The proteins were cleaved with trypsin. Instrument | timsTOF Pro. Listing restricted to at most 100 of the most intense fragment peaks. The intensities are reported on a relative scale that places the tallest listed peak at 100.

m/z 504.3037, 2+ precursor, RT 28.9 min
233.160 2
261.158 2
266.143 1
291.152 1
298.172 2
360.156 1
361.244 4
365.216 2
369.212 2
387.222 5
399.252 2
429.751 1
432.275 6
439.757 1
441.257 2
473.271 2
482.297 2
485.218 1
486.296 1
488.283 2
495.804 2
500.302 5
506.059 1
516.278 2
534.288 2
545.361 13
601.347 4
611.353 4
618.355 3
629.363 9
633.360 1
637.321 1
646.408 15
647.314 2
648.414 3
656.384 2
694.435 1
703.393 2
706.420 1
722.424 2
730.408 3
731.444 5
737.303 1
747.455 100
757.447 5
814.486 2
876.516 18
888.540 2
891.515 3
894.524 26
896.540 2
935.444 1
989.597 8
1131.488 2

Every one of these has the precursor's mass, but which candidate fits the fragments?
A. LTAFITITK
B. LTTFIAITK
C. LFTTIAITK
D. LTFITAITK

Candidate C: LFTTIAITK.

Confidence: 99%
Annotated peaks: 747.455 = y7+, 894.524 = y8+, 876.516 = y8-H2O+, 646.408 = y6+, 545.361 = y5+, 629.363 = b6-H2O+, 432.275 = y4+, 387.222 = internal TTIA, 361.244 = y3+, 261.158 = b2+, 233.160 = a2+